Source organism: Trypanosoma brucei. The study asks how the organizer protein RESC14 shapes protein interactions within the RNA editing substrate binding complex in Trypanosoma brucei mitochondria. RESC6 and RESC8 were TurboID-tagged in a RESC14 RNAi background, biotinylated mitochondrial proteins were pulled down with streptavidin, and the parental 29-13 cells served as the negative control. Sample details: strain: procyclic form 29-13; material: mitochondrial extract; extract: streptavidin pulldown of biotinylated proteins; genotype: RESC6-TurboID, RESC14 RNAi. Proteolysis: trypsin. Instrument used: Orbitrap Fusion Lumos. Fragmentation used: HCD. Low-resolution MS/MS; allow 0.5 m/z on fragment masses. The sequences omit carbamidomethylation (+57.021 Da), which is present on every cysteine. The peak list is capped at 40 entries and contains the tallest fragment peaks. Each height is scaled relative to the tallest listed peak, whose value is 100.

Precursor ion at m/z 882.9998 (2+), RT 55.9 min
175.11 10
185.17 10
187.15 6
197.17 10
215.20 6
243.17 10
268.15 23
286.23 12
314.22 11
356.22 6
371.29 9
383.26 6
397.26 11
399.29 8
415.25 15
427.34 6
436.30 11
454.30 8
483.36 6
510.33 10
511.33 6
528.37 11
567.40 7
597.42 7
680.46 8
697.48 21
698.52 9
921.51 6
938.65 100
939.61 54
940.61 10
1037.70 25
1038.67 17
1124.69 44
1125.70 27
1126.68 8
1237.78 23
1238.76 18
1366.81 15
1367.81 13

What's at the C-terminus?
The residue is arginine (R).

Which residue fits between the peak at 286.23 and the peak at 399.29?
Difference 113.06, in line with leucine or isoleucine (L/I) (residue mass 113.08).

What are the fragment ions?
mz,ion
175.11,y_1+ +R
697.48,y_7+
938.65,y_10+ +GPS
1037.70,y_11+ +V
1124.69,y_12+ +S
1237.78,y_13+ +L
1366.81,y_14+ +E
215.20,b_2+ +LT
286.23,b_3+ +A
399.29,b_4+ +L
528.37,b_5+ +E
680.46,y_7-NH3+
921.51,y_10-NH3+
197.17,b_2-H2O+
268.15,b_3-H2O+
510.33,b_5-H2O+
187.15,a_2+
371.29,a_4+
698.52,y_7+ 13C
939.61,y_10+ 13C
1038.67,y_11+ 13C
1125.70,y_12+ 13C
1238.76,y_13+ 13C
1367.81,y_14+ 13C

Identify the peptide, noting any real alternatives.
LTALELSVGPSPGPSALR (confidence 0.99)

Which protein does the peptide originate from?
RNA-editing substrate-binding complex 6 protein domain-containing protein (Tb11.01.8430, Q381B6), residues 32 to 49.